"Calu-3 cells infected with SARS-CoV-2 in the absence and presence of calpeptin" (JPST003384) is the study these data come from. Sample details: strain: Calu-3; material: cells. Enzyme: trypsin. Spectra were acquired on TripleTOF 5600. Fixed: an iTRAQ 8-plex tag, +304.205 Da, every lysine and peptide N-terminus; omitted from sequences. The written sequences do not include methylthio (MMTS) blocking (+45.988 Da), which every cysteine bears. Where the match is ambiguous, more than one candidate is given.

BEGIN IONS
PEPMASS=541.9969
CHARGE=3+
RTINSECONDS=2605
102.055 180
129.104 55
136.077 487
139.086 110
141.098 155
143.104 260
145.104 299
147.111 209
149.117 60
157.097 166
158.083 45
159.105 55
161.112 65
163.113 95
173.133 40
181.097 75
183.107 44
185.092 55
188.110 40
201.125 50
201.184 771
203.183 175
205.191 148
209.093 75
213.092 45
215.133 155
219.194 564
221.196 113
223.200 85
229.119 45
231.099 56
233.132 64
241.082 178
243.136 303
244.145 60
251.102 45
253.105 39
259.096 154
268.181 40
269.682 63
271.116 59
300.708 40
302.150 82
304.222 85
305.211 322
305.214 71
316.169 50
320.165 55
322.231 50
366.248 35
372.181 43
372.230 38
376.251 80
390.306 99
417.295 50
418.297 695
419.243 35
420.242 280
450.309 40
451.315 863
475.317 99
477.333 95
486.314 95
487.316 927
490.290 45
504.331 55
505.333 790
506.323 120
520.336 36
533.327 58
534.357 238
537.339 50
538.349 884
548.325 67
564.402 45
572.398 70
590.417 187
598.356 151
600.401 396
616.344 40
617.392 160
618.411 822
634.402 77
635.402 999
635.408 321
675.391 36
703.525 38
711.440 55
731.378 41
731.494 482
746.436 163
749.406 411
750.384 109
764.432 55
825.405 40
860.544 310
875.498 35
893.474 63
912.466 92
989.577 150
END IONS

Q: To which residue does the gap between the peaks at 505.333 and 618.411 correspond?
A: Here the gap is 113.078, a match for leucine or isoleucine (L/I) with its residue mass of 113.084.

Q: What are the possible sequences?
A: ISILEEPSK (0.99)

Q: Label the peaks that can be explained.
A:
y1+ +K 451.315
y2+ +S 538.349
y2++ 269.682
y3+ +P 635.402
y4+ +E 764.432
y5+ +E 893.474
b1+ +I 418.297
b2+ +S 505.333
b3+ +I 618.411
b4+ +L 731.494
b5+ +E 860.544
b6+ +E 989.577
y2-H2O+ 520.336
y3-H2O+ 617.392
y4-H2O+ 746.436
b2-H2O+ 487.316
b3-H2O+ 600.401
a1+ 390.306
a2+ 477.333
a3+ 590.417
internal-PS-CO 157.097
internal-PS 185.092
internal-SI 201.125
internal-LE 243.136
immonium E 102.055
tag ion 305.211

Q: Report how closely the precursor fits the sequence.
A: Calculation gives m/z 541.9974, hence an error of -1.0 ppm.

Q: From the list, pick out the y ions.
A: y1, y2, y3, y4 and y5.

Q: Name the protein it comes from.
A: SPATS2-like protein (SPATS2L, Q9NUQ6), residues 134 to 142.